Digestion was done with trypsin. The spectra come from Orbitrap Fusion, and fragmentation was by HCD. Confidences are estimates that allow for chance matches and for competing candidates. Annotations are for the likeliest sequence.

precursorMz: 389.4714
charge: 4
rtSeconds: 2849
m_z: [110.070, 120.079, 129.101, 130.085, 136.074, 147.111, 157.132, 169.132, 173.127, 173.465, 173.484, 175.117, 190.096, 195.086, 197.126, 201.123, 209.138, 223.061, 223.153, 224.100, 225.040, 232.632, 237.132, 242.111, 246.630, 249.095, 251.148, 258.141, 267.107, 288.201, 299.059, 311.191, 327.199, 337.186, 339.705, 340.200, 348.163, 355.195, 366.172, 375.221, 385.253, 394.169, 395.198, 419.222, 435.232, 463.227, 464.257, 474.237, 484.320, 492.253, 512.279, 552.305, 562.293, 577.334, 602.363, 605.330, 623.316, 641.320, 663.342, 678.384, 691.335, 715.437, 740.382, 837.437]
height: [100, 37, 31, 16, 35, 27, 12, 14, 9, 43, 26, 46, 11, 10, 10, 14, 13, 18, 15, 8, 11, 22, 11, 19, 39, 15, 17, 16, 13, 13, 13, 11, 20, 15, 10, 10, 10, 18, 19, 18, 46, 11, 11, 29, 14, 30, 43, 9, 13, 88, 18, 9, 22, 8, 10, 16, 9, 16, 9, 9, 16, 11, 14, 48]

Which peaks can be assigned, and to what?
147.11 -> y1 | 375.22 -> y3 | 512.28 -> y4 | 641.32 -> y5 | 740.38 -> y6 | 837.44 -> y7 | 419.22 -> y7^2+ | 355.20 -> b4 | 605.33 -> b6 | 129.10 -> y1-H2O | 130.09 -> y1-NH3 | 258.14 -> y2-H2O | 623.32 -> y5-H2O | 337.19 -> b4-H2O | 327.20 -> a4 | 224.10 -> int(PGS-H2O) | 242.11 -> int(PGS) | 348.16 -> int(VEH-H2O) | 366.17 -> int(VEH) | 395.20 -> int(GSIH) | 463.23 -> int(PVEH) | 492.25 -> int(PGSIH) | 562.29 -> int(PVEHV) | 691.34 -> int(PVEHVE) | 110.07 -> imm H

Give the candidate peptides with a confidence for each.
#1 IPGSIHIPVEHVEK | 99%

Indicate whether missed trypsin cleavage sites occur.
None present.

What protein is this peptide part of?
Thiosulfate sulfurtransferase rhodanese-like domain-containing 1 (ROHU_014498, A0A498NUI3), residues 38 to 51.

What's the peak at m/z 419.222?
The annotation at m/z 419.222 is y7^2+, which stands for the last 7 residues (PVEHVEK), charge 2+.

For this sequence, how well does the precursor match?
That is an error of -0.1 ppm, since the calculated m/z is 389.4714.